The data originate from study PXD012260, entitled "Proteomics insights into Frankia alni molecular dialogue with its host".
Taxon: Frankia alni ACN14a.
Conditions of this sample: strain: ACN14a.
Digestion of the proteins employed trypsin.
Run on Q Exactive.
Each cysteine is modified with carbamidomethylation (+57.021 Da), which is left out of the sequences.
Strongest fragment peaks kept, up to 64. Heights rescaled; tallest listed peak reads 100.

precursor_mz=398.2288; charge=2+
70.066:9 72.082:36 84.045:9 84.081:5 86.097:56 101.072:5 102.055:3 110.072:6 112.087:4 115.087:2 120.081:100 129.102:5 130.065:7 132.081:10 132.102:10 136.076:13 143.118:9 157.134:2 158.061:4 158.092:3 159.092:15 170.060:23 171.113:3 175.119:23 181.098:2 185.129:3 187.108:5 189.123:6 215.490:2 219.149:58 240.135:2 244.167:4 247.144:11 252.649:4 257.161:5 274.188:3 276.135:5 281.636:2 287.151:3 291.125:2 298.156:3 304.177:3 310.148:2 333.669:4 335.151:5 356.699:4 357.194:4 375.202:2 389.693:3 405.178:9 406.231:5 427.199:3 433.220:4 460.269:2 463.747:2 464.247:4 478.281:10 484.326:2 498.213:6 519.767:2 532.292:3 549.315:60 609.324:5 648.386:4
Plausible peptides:
  FVAGFVR (0.99)
Molecular formula: C39H58N10O8; Calculated monoisotopic mass: 794.4439 Da; Intensity explained: 55%; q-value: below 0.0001; Protein match: D-amino acid dehydrogenase small subunit (FRAAL5656, Q0RE25); Residues: 106-112; Protein's organism: Frankia alni; Measured neutral mass: 794.443 Da
What each peak is:
70.066 9 ?
72.082 36 immonium V
84.045 9 ?
84.081 5 ?
86.097 56 ?
101.072 5 ?
102.055 3 ?
110.072 6 ?
112.087 4 immonium R-NH3
115.087 2 ?
120.081 100 immonium F
129.102 5 ?
130.065 7 ?
132.081 10 ?
132.102 10 ?
136.076 13 ?
143.118 9 int VA-CO
157.134 2 ?
158.061 4 ?
158.092 3 y1-NH3
159.092 15 ?
170.060 23 ?
171.113 3 int VA
175.119 23 y1
181.098 2 ?
185.129 3 ?
187.108 5 ?
189.123 6 ?
215.490 2 ?
219.149 58 a2
240.135 2 ?
244.167 4 ?
247.144 11 b2
252.649 4 ?
257.161 5 y2-NH3
274.188 3 y2
276.135 5 int AGF
281.636 2 ?
287.151 3 ?
291.125 2 ?
298.156 3 ?
304.177 3 ?
310.148 2 ?
333.669 4 ?
335.151 5 ?
356.699 4 ?
357.194 4 b4-H2O
375.202 2 b4
389.693 3 ?
405.178 9 ?
406.231 5 ?
427.199 3 ?
433.220 4 ?
460.269 2 y4-H2O
463.747 2 ?
464.247 4 ?
478.281 10 y4
484.326 2 ?
498.213 6 ?
519.767 2 ?
532.292 3 y5-NH3
549.315 60 y5
609.324 5 ?
648.386 4 y6